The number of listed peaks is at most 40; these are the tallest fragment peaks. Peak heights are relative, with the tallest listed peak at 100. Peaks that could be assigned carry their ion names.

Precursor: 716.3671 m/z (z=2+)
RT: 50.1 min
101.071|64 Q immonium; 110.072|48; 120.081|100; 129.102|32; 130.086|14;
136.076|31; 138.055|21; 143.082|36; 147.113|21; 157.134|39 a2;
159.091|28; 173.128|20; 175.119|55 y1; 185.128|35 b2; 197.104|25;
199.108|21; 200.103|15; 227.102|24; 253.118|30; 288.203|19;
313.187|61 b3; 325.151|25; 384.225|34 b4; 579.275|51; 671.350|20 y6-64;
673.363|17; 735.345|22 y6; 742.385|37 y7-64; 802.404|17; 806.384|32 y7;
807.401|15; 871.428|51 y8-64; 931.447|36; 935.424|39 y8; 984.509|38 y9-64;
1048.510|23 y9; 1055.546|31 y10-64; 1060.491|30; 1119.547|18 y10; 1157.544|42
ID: ALQALEAANM[Oxidation]VER
Confidence: 99%
Next best: none found
Modified residues: oxidation on M10
Elemental formula: C59H102N18O21S
Monoisotopic mass: 1430.7188 Da
Precursor mass error: +0.6 ppm
Share of listed intensity explained: 46%
Bonds covered: 7 of 12
Protein's organism: Drosophila melanogaster
Precursor neutral mass: 1430.720 Da
Order not fixed by the main ion series: A1-L2, A8-E12

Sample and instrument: Source organism: Drosophila melanogaster. Proteins were cut into peptides with trypsin. Fragmentation was carried out by HCD, with Q Exactive as the instrument.